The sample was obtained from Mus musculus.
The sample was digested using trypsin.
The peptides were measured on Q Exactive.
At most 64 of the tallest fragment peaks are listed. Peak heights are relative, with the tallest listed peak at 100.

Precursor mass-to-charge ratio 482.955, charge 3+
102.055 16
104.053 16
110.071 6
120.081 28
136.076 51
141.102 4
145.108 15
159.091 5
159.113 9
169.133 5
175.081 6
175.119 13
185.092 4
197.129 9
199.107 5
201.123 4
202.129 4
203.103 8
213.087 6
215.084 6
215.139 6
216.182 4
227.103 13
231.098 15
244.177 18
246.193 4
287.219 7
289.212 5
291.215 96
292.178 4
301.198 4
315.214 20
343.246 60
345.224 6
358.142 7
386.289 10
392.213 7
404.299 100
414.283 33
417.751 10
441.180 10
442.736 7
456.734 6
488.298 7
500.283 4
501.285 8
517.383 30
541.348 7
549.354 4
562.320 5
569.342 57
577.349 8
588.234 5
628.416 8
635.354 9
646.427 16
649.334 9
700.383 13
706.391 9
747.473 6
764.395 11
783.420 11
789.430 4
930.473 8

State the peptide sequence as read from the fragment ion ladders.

Since the precursor at m/z 482.955 has charge 3+, its neutral mass is 1445.843 Da.

From a start of water plus a proton (19.018), the y ions read from the C-terminal end:
y1 291.215: +272.197 = K(+144.10)
y2 404.299: +113.084 = L/I
y3 517.383: +113.084 = L/I
y4 646.427: +129.044 = E
y5 747.473: +101.046 = T
Intact peptide (MH+) less the final y ion: 699.38 = a stretch that the mass alone does not identify

b series read N-terminus first; origin at a proton (1.007):
b1 244.177: +243.170 = V with the terminal +144.10
b2 343.246: +99.069 = V
b4 569.342: +226.096 = possibly E + P (order not shown)
b5 700.383: +131.041 = M
b7 930.473: +230.090 = possibly E + T, or M + V (order not shown)
Final b -> MH+ less water: 498.37 = a stretch that the mass alone does not identify

From these steps alone: [+144.1021]-VV{226.096}MTELLK[+144.1021]. L = Leu or Ile.

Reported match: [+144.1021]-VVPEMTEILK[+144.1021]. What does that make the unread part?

PE weighs 226.095, for the gap of 226.096.
Total: 1445.841 Da calculated, 1445.843 Da from the precursor.

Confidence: 99%
Annotation:
102.055  Imm-E
104.053  Imm-M
145.108  tag ion
169.133  int VP-CO
197.129  int VP
199.107  int PE-CO
203.103  int TE-CO
213.087  int TE-H2O
216.182  a1
227.103  int PE
231.098  int TE
244.177  b1
291.215  y1
343.246  b2
358.142  int PEM
386.289  y2-H2O
404.299  y2
517.383  y3
541.348  a4
569.342  b4
588.234  int PEMTE
628.416  y4-H2O
646.427  y4
700.383  b5
747.473  y5
783.420  b6-H2O
930.473  b7